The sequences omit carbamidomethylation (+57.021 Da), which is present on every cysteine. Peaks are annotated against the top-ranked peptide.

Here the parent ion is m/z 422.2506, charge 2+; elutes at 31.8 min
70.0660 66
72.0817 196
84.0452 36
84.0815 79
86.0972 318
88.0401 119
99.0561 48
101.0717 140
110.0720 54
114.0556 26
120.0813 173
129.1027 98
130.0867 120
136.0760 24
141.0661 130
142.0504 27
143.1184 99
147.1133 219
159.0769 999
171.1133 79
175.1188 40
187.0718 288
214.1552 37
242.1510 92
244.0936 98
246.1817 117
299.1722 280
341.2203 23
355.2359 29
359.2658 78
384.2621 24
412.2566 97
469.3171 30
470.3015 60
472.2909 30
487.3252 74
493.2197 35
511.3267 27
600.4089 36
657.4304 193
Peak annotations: {"imm V": 72.0817, "imm Q-NH3": 84.0452, "imm K-NH3": 84.0815, "imm L/I": 86.0972, "a1": 88.0401, "imm Q": 101.0717, "y1-H2O": 129.1027, "y1-NH3": 130.0867, "GL-CO internal": 143.1184, "y1": 147.1133, "a2": 159.0769, "GL internal": 171.1133, "b2": 187.0718, "LQ-CO internal": 214.1552, "LQ internal": 242.1510, "b3": 244.0936, "y2": 246.1817, "GLQ internal": 299.1722, "QIV internal": 341.2203, "LQI internal": 355.2359, "y3": 359.2658, "GLQI internal": 412.2566, "y4-H2O": 469.3171, "y4-NH3": 470.3015, "y4": 487.3252, "y5": 600.4089, "y6": 657.4304}
Candidates:
1. DAGLQIVK | 0.99
Modifications: none
Calculated mass: 842.4862 Da
Error: +0.6 ppm
Share of listed intensity explained: 85%
Cleavages seen: 6 of 7
Measured neutral mass: 842.487 Da
Order not shown by the fragments: D1-A2

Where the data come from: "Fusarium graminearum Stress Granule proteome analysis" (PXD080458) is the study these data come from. The sample material stems from Fusarium graminearum. The sample: extract: stress granule-enriched fraction. The peptides come from proteins digested with trypsin. The mass spectrometer was Q Exactive.